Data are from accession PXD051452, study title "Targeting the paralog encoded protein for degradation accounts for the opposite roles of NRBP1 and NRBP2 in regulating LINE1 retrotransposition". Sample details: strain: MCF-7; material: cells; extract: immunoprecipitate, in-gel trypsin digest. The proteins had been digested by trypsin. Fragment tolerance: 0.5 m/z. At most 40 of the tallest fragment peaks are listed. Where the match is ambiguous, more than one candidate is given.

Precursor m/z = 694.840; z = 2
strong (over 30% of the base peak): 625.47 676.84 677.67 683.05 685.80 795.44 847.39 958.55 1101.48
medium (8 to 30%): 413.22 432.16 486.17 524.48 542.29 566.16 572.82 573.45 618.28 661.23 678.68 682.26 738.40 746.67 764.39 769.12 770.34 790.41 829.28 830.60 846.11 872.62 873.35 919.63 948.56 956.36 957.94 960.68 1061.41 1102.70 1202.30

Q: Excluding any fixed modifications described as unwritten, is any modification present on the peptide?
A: Yes - methylation on E3.

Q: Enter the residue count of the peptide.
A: The peptide has 11 residues.

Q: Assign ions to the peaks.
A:
- y4+, 524.48
- y5+ +T, 625.47
- y6+ +L, 738.40
- y7+ +G, 795.44
- y8+ +Y, 958.55
- y9+ +E(+14.02), 1101.48
- b6+, 764.39
- b3-H2O+, 413.22
- b7-H2O+, 847.39
- a4+, 566.16
- prec-H2O++, 685.80

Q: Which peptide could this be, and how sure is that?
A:
- WTE(+14.02)YGLTFTEK [high, 90%]

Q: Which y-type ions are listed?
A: y4, y5, y6, y7, y8 and y9.

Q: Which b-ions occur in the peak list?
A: b6.